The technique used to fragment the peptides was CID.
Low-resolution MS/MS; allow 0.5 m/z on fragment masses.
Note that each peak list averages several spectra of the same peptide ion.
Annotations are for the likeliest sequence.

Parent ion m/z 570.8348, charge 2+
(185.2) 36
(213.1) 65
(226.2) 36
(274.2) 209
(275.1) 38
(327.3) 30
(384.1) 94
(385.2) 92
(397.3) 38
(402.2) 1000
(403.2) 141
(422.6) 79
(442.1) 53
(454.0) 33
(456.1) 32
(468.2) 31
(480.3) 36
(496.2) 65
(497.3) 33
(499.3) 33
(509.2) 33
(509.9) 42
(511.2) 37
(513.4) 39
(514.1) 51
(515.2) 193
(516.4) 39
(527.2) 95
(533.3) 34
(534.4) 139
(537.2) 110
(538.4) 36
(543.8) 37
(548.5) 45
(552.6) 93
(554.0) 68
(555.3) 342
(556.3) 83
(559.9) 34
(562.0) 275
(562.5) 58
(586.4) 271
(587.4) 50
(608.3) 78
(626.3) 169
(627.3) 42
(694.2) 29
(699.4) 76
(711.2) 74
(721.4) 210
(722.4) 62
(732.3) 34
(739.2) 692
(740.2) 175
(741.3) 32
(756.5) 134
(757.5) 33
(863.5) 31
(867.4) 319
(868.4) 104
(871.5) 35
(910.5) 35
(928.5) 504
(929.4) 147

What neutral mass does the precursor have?
1139.655 Da, from (m/z − 1.00728) × 2.

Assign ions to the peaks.
274.2 = y3 +PTG, 402.2 = y4 +K, 515.2 = y5 +I, 586.4 = y6 +A, 699.4 = y7 +I, 756.5 = y8 +G, 871.5 = y9 +D, 928.5 = y10 +G, 213.1 = b2 +IV, 442.1 = b5 +GDG, 555.3 = b6 +I, 626.3 = b7 +A, 739.2 = b8 +I, 867.4 = b9 +K, 384.1 = y4-H2O, 910.5 = y10-H2O, 537.2 = b6-H2O, 608.3 = b7-H2O, 721.4 = b8-H2O, 185.2 = a2, 562.0 = precursor-H2O++, 403.2 = y4 M+1, 556.3 = b6 M+1, 587.4 = y6 M+1, 627.3 = b7 M+1, 722.4 = b8-H2O M+1, 740.2 = b8 M+1, 757.5 = y8 M+1, 868.4 = b9 M+1, 929.4 = y10 M+1

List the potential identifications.
IVGDGIAIKPTG, 0.99

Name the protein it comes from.
PTS system glucose-specific EIIA component (crr, P69783), residues 46 to 57.

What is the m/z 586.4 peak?
The peak at m/z 586.4 belongs to y6, i.e. the last 6 residues (AIKPTG), charge 1+.

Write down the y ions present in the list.
y3, y4, y5, y6, y7, y8, y9 and y10.

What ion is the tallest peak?
m/z 402.2 is identified as y4, representing the last 4 residues (KPTG), charge 1+.